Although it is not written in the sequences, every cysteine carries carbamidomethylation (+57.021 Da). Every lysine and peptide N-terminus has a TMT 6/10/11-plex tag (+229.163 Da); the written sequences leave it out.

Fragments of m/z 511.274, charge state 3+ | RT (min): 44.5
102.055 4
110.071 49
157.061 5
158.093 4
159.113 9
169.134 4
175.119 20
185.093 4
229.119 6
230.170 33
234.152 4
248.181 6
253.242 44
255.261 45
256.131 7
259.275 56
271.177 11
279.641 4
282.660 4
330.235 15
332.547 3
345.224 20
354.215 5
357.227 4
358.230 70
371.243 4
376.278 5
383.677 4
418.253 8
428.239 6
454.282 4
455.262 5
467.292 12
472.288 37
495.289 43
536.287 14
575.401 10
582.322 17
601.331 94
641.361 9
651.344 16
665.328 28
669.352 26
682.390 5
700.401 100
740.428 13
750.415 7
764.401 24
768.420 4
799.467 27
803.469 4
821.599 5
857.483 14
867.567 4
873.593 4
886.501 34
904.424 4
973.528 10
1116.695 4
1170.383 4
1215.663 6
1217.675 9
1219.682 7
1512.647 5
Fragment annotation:
175.119 → y1
536.287 → y4
665.328 → y5
764.401 → y6
358.230 → b1
495.289 → b2
582.322 → b3
669.352 → b4
768.420 → b5
158.093 → y1-NH3
271.177 → y2-NH3
371.243 → y3-CH4SO
472.288 → y4-CH4SO
601.331 → y5-CH4SO
700.401 → y6-CH4SO
799.467 → y7-CH4SO
886.501 → y8-CH4SO
973.528 → y9-CH4SO
282.660 → b3-H2O++
651.344 → b4-H2O
750.415 → b5-H2O
330.235 → a1
467.292 → a2
641.361 → a4
740.428 → a5
102.055 → imm E
110.071 → imm H
230.170 → intact tag
Sequence: QHSSVVETM[Oxidation]LR [high, 99%]
Modified residues: oxidation on M9; Chemical formula: C61[13C]4H111N18[15N]O21S; Theoretical neutral mass: 1530.8027 Da; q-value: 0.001; Source protein: DUF19 domain-containing protein (MGAL_10B086064, A0A8B6DBC4); Location: 172-182; Taxon: Mytilus galloprovincialis; Precursor neutral mass: 1530.800 Da

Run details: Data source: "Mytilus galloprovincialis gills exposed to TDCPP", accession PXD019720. Sample organism: Mytilus galloprovincialis. Conditions of this sample: run type: fraction series; material: gills; mixed conditions: control, solvent control (acetone) and TDCPP 10 µg/L at 7 and 28 days; extract: high pH reversed-phase peptide fraction; fraction: fraction 7. Peptides were produced with trypsin as the protease. What were the spectra measured on? LTQ Orbitrap Elite.